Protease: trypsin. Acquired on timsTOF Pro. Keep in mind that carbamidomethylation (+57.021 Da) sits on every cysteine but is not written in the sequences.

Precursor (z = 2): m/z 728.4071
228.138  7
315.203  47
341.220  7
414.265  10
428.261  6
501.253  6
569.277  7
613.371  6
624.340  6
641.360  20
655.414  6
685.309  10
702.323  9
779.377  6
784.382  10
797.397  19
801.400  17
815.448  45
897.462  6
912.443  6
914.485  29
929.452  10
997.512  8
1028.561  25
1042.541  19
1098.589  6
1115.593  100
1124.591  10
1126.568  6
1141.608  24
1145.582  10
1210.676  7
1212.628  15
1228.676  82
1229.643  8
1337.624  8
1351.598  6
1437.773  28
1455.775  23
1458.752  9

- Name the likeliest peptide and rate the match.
  #1 NILSNVCQLVPAK [confident]

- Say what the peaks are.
    1115.59 y10
  1228.68 y11
  315.20 y3
  815.45 y7
  1028.56 y9
  1141.61 b10
  641.36 b6
  1042.54 b9
  801.40 b7
  1124.59 b10-NH3
  929.45 b8
  341.22 b3
  228.14 b2
  1210.68 y11-H2O
  613.37 a6
  655.41 y6
  501.25 int VCQL
  624.34 b6-NH3

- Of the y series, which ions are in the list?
  y3, y6, y7, y9, y10 and y11.

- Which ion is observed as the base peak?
  Ion: y10. m/z: 1115.593. Corresponds to the last 10 residues (SNVCQLVPAK), charge 1+.

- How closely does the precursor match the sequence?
  Expected m/z 728.4030; deviation +5.6 ppm.